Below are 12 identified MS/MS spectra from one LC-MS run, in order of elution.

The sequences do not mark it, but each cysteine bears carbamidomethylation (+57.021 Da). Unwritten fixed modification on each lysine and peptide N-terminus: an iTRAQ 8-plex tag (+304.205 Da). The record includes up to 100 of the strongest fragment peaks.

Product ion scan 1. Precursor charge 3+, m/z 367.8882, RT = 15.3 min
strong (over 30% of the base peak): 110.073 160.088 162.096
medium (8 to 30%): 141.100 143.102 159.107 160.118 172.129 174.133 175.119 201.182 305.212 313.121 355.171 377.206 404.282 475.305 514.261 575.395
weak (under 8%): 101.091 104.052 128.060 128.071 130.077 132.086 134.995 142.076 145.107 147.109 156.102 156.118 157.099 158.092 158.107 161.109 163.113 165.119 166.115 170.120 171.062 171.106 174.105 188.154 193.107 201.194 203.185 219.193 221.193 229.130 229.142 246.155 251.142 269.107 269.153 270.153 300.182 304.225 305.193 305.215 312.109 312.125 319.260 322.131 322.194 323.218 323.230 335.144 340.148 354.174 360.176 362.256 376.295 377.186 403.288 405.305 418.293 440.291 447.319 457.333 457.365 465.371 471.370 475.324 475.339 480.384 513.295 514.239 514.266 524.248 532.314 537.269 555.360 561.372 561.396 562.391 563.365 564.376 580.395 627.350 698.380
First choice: VALHMAR (0.95)
Monoisotopic mass: 1100.6431 Da
Matched intensity: 17%
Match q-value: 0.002
Protein: Lymphokine-activated killer T-cell-originated protein kinase (Pbk, Q9JJ78)
Organism: Mus musculus
Measured neutral mass: 1100.643 Da
Order not fixed by the main ion series: H4-M5
Explained peaks: 104.052 is imm. M, 110.073 is imm. H, 158.092 is y1-NH3, 175.119 is y1, 229.130 is y2-NH3, 246.155 is y2, 305.215 is whole tag, 360.176 is y3-NH3, 404.282 is b1, 447.319 is a2, 475.324 is b2, 514.261 is y4, 627.350 is y5, 698.380 is y6

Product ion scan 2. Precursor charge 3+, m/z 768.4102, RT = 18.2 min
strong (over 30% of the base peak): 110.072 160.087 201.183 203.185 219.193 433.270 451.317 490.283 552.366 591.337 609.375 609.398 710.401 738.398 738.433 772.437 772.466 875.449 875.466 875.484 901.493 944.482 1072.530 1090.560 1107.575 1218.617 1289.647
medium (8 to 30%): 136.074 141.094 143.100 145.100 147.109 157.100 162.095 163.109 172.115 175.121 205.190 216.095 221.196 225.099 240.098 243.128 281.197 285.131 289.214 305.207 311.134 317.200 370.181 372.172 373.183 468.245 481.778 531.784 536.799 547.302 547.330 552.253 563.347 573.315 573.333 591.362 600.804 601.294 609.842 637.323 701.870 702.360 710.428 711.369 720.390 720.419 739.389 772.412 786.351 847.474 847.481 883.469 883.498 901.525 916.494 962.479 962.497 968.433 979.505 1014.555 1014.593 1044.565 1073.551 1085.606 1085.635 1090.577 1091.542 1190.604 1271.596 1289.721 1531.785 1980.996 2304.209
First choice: QGTFHSQQALEYGTK (0.99)
Monoisotopic mass: 2302.2167 Da
Matched intensity: 46%
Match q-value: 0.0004
Protein: Succinate--CoA ligase [ADP/GDP-forming] subunit alpha, mitochondrial (Suclg1, Q9WUM5)
Organism: Mus musculus
Measured neutral mass: 2302.209 Da
Order not fixed by the main ion series: none
Explained peaks: 110.072 is imm. H, 136.074 is imm. Y, 225.099 is HS internal, 285.131 is FH internal, 433.270 is b1, 451.317 is y1, 490.283 is b2, 552.366 is y2, 563.347 is a3, 573.333 is b3-H2O, 591.337 is b3, 600.804 is b8-H2O 2+, 601.294 is b8-NH3 2+, 609.398 is y3, 701.870 is b10 2+, 720.390 is b4-H2O, 738.398 is b4, 772.437 is y4, 847.474 is a5, 875.466 is b5, 883.469 is y5-H2O, 901.493 is y5, 944.482 is b6-H2O, 962.497 is b6, 1014.593 is y6, 1072.530 is b7-H2O, 1073.551 is b7-NH3, 1085.606 is y7, 1090.560 is b7, 1218.617 is b8, 1289.647 is b9, 1531.785 is b11

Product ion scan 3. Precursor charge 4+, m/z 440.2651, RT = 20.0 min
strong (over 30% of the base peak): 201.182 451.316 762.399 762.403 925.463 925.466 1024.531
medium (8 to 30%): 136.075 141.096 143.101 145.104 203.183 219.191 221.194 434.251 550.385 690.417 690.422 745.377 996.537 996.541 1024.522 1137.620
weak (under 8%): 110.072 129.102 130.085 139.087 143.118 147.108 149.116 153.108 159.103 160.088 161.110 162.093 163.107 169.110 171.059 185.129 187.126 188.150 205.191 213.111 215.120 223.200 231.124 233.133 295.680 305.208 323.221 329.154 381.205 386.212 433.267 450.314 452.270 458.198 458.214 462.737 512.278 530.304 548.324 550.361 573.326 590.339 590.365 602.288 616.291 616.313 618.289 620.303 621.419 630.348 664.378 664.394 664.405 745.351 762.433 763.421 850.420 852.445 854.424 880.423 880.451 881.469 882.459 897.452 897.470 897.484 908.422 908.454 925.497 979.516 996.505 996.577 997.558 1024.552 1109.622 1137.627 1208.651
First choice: ERGDYVLAVK (0.99)
Monoisotopic mass: 1757.0297 Da
Matched intensity: 44%
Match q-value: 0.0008
Protein: Filamin-B (Flnb, Q80X90)
Organism: Mus musculus
Measured neutral mass: 1757.031 Da
Order not fixed by the main ion series: G3-D4
Explained peaks: 136.075 is imm. Y, 185.129 is LA internal, 295.680 is b2 2+, 329.154 is RGD internal, 434.251 is b1, 451.316 is y1, 550.385 is y2, 573.326 is b2-NH3, 621.419 is y3, 630.348 is b3-NH3, 745.377 is b4-NH3, 762.403 is b4, 897.470 is a5, 925.466 is b5, 996.537 is a6, 1024.531 is b6, 1109.622 is a7, 1137.620 is b7, 1208.651 is b8

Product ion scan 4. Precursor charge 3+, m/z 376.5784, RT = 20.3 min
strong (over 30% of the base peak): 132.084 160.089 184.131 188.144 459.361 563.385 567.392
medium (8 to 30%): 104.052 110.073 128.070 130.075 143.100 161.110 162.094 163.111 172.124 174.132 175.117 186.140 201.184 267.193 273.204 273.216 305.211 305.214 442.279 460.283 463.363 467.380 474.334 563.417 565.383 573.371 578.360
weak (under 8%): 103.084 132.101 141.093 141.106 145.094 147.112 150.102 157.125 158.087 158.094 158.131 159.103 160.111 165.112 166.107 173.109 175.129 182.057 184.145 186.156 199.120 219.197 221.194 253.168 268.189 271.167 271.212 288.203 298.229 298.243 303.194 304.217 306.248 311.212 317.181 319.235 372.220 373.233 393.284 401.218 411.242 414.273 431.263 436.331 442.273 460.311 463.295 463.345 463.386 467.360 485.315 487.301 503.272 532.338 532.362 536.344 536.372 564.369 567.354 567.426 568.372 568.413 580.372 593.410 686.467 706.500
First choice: HLLATLR (0.90)
Monoisotopic mass: 1126.7129 Da
Matched intensity: 12%
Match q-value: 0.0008
Protein: Ribosomal RNA-processing protein 8 (Rrp8, Q9DB85)
Organism: Mus musculus
Measured neutral mass: 1126.713 Da
Order not fixed by the main ion series: A4-T5
Explained peaks: 110.073 is imm. H, 158.094 is y1-NH3, 175.117 is y1, 288.203 is y2, 305.211 is whole tag, 372.220 is y3-NH3, 414.273 is a1, 442.273 is b1, 442.279 is y4-H2O, 460.283 is y4, 573.371 is y5, 686.467 is y6

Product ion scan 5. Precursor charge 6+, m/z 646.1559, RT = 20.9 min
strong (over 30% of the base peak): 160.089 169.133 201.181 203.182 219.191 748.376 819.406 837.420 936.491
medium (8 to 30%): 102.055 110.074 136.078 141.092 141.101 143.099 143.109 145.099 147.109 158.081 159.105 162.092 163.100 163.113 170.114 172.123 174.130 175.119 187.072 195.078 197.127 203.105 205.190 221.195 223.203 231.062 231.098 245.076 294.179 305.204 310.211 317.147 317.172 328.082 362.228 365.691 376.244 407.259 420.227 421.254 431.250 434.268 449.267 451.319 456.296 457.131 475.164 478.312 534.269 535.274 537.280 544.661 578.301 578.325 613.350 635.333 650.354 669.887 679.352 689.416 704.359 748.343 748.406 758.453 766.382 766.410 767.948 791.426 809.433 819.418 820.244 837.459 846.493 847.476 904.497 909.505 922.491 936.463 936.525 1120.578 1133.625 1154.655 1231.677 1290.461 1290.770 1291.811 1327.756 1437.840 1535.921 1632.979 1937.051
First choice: GSETSAVVTEEDDDDEDAAPPVIAPRPDHTK (0.99)
Monoisotopic mass: 3870.8857 Da
Matched intensity: 29%
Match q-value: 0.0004
Protein: Serine/threonine-protein kinase PAK 2 (Pak2, Q8CIN4)
Organism: Mus musculus
Measured neutral mass: 3870.892 Da
Order not fixed by the main ion series: V8-A19, P25-D28, H29-T30
Explained peaks: 102.055 is imm. E, 110.074 is imm. H, 294.179 is PPV internal, 310.211 is PVI internal, 362.228 is b1, 407.259 is PPVI internal, 431.250 is b2-H2O, 449.267 is b2, 451.319 is y1, 475.164 is TEED internal, 544.661 is y12 3+, 578.301 is b3, 613.350 is y8 2+, 669.887 is y9 2+, 679.352 is b4, 689.416 is y3, 748.376 is b5-H2O, 766.382 is b5, 767.948 is y11 2+, 819.418 is b6-H2O, 837.420 is b6, 936.491 is b7, 936.525 is y15-NH3 2+, 1154.655 is y7, 1437.840 is y10

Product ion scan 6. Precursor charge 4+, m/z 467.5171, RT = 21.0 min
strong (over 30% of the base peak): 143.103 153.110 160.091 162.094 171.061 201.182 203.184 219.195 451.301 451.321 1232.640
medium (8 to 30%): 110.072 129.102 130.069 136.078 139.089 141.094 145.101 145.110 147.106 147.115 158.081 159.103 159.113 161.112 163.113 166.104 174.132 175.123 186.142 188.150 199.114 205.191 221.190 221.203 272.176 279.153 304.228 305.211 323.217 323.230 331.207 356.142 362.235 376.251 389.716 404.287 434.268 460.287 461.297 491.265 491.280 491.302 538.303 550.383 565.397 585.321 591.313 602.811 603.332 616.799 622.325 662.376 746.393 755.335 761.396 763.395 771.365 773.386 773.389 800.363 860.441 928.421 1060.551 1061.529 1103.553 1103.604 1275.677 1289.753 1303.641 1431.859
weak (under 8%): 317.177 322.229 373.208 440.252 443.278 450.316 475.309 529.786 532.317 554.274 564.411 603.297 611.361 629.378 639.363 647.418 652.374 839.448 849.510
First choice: GEMRVPEEALK (0.90)
Monoisotopic mass: 1866.0494 Da
Matched intensity: 14%
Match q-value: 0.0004
Protein: Centrosomal protein of 170 kDa (Cep170, Q6A065)
Organism: Mus musculus
Measured neutral mass: 1866.039 Da
Order not fixed by the main ion series: V5-E7
Explained peaks: 362.235 is b1, 389.716 is b4 2+, 451.321 is y1, 491.280 is b2, 564.411 is y2, 622.325 is b3, 761.396 is b4-NH3, 1103.604 is b7, 1232.640 is b8, 1275.677 is a9, 1303.641 is b9

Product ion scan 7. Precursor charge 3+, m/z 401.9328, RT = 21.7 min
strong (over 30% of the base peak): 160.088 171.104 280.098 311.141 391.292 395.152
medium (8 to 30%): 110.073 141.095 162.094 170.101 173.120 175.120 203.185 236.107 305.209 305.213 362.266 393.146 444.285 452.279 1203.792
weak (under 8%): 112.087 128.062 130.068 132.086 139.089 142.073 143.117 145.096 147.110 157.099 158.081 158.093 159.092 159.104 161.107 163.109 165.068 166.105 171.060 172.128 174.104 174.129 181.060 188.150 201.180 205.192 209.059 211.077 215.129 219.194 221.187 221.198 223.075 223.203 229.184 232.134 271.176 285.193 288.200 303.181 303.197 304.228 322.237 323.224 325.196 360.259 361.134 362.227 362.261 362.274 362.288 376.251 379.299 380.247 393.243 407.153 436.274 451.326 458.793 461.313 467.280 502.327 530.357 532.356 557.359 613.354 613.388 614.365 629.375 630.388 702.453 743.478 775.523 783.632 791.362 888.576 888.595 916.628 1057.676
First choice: RLQTLLR (0.90)
Monoisotopic mass: 1202.7766 Da
Matched intensity: 11%
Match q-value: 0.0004
Protein: WD repeat-containing protein 26 (Wdr26, Q8C6G8)
Organism: Mus musculus
Measured neutral mass: 1202.777 Da
Order not fixed by the main ion series: T4-L5
Explained peaks: 112.087 is imm. R-NH3, 158.093 is y1-NH3, 175.120 is y1, 271.176 is y2-NH3, 288.200 is y2, 305.209 is whole tag, 393.243 is b4-H2O 2+, 458.793 is b5 2+, 461.313 is b1, 502.327 is y4, 557.359 is b2-NH3, 613.354 is y5-NH3, 630.388 is y5, 702.453 is b3, 743.478 is y6

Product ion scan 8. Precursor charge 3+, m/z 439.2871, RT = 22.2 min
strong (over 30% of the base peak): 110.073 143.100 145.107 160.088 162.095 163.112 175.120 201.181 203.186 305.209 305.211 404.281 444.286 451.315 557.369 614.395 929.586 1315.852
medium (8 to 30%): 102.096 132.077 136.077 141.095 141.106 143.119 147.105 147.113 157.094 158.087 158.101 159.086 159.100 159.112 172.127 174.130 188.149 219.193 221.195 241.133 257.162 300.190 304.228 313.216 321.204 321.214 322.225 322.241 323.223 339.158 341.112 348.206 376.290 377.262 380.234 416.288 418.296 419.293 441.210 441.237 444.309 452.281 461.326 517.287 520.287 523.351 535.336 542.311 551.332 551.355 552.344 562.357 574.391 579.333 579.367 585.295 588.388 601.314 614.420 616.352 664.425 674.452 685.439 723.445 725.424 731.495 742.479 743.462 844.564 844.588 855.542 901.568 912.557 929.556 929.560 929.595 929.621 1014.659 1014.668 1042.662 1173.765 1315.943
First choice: RLQGLGLVR (0.99)
Monoisotopic mass: 1314.8403 Da
Matched intensity: 22%
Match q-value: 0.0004
Protein: IQ motif containing GTPase activating protein 3 (Iqgap3, F8VQ29)
Organism: Mus musculus
Measured neutral mass: 1314.839 Da
Order not fixed by the main ion series: none
Explained peaks: 175.120 is y1, 257.162 is y2-NH3, 305.211 is whole tag, 380.234 is b4 2+, 444.286 is y4, 557.369 is y5, 562.357 is b8-H2O 2+, 574.391 is b2, 614.395 is y6, 674.452 is a3, 685.439 is b3-NH3, 725.424 is y7-NH3, 855.542 is y8, 912.557 is b6-NH3, 929.586 is b6, 1014.668 is a7, 1042.662 is b7

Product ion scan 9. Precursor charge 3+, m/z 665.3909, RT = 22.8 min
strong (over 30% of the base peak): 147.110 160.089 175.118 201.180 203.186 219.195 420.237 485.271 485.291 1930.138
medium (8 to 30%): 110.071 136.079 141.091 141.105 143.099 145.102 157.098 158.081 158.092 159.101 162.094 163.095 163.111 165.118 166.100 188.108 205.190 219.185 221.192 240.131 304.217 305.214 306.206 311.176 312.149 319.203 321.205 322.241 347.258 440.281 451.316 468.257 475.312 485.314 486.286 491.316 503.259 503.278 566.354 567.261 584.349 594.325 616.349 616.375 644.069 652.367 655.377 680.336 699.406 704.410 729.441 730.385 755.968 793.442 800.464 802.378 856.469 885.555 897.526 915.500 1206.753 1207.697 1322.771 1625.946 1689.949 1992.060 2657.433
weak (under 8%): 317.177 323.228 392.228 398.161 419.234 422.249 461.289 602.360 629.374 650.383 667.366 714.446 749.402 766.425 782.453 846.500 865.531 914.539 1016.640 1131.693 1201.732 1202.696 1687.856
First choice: DM(ox)LLANKVPAAAR (0.99)
Monoisotopic mass: 1993.1604 Da
Matched intensity: 20%
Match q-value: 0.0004
Protein: Large ribosomal subunit protein uL10 (Rplp0, P14869)
Organism: Mus musculus
Measured neutral mass: 1993.151 Da
Order not fixed by the main ion series: A5-N6, P9-A10
Explained peaks: 158.092 is y1-NH3, 159.101 is y3 2+, 175.118 is y1, 305.214 is whole tag, 420.237 is b1, 468.257 is y5-NH3, 485.291 is y5, 503.278 is b2-CH4SO, 584.349 is y6, 652.367 is a3, 714.446 is y11 2+, 729.441 is b4-CH4SO, 793.442 is b4, 1016.640 is y7, 1201.732 is y9

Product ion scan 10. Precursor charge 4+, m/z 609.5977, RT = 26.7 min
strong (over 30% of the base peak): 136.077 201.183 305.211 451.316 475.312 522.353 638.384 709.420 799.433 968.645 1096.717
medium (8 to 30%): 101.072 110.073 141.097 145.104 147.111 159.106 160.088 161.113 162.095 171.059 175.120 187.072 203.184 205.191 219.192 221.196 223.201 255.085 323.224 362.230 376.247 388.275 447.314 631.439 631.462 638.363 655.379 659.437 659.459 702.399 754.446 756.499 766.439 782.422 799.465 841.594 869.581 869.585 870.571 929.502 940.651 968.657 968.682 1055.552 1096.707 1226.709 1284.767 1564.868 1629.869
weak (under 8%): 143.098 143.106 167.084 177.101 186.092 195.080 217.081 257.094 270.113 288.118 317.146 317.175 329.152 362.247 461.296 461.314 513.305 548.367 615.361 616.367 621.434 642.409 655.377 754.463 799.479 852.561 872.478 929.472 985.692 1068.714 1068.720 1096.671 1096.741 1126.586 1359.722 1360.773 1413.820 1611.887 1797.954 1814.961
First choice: RVVPLVQMGETDANVAK (0.99)
Monoisotopic mass: 2434.3827 Da
Matched intensity: 30%
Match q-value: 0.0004
Protein: Corrinoid adenosyltransferase MMAB (Mmab, Q9D273)
Organism: Mus musculus
Measured neutral mass: 2434.362 Da
Order not fixed by the main ion series: M8-G9, T11-D12, A13-N14
Explained peaks: 288.118 is GET internal, 305.211 is whole tag, 451.316 is y1, 461.314 is b1, 522.353 is y2, 621.434 is y3, 631.462 is a3, 659.459 is b3, 756.499 is b4, 841.594 is a5, 852.561 is b5-NH3, 869.585 is b5, 929.502 is y15-H2O 2+, 940.651 is a6, 968.657 is b6, 1068.714 is a7, 1096.717 is b7, 1284.767 is b9, 1413.820 is b10, 1611.887 is b12-H2O, 1629.869 is b12, 1797.954 is b14-NH3, 1814.961 is b14

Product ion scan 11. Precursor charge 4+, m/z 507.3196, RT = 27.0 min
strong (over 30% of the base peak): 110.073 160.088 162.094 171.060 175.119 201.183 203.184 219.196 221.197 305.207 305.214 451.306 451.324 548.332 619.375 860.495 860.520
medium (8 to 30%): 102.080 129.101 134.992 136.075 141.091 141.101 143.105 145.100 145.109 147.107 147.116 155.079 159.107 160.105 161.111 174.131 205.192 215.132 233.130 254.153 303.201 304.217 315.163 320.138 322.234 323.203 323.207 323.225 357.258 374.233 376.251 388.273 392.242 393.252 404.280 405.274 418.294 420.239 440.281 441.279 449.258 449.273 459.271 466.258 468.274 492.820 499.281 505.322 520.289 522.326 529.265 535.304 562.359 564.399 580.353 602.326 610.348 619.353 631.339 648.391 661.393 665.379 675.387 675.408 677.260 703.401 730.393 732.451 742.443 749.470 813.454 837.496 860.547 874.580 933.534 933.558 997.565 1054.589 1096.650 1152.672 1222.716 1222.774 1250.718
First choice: SGVALQHGPVVLLK (0.99)
Monoisotopic mass: 2025.2560 Da
Matched intensity: 21%
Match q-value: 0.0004
Protein: Epididymis-specific alpha-mannosidase (Man2b2, O54782)
Organism: Mus musculus
Measured neutral mass: 2025.249 Da
Order not fixed by the main ion series: P9-V10
Explained peaks: 110.073 is imm. H, 392.242 is b1, 449.273 is b2, 451.324 is y1, 499.281 is b7 2+, 548.332 is b3, 564.399 is y2, 619.375 is b4, 675.387 is b11 2+, 732.451 is b5, 860.520 is b6, 997.565 is b7, 1054.589 is b8, 1222.716 is a10, 1250.718 is b10

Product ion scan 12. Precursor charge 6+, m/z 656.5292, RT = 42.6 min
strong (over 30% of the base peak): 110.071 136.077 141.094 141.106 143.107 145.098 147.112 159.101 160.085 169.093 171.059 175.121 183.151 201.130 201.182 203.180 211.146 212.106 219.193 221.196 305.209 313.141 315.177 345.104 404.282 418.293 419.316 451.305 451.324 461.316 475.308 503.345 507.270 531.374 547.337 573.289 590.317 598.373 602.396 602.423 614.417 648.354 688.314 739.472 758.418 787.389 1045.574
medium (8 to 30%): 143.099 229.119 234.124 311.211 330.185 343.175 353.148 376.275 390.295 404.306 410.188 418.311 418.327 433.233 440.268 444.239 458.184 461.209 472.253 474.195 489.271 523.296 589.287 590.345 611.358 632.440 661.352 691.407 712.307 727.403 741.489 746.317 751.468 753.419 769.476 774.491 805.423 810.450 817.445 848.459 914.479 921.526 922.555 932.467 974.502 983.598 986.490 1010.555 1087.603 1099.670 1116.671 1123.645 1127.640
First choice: IITHPNFNGNTLDNDIM(ox)LIKLSSPATLNSR (0.90)
Monoisotopic mass: 3933.1243 Da
Matched intensity: 24%
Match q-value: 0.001
Protein: Trypsin (P00761)
Organism: Sus scrofa
Measured neutral mass: 3933.132 Da
Order not fixed by the main ion series: T3-H4, P5-F7, N8-K20, L27-S29
Explained peaks: 110.071 is imm. H, 175.121 is y1, 305.209 is whole tag, 390.295 is a1, 418.293 is b1, 458.184 is LDND internal, 472.253 is y4-NH3, 489.271 is y4, 531.374 is b2, 573.289 is y5-NH3, 590.317 is y5, 614.417 is b3-H2O, 661.352 is y6, 741.489 is a4, 751.468 is b4-H2O, 758.418 is y7, 769.476 is b4, 805.423 is b12-NH3 2+, 932.467 is y9, 1045.574 is y10, 1127.640 is b7

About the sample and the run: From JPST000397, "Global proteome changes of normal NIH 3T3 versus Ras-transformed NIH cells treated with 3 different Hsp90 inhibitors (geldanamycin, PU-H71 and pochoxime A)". Organism of origin: Mus musculus. Recorded for this sample: material: cultured fibroblast cells; time: 24 h treatment; medium: DMEM with 10% fetal bovine serum; mixed in run: normal NIH-3T3 and Ras-transformed NIH-3T3 cells treated with vehicle (DMSO), geldanamycin, PU-H71 or pochoxime A. Protein digestion was performed with trypsin. The instrument used was TripleTOF 5600.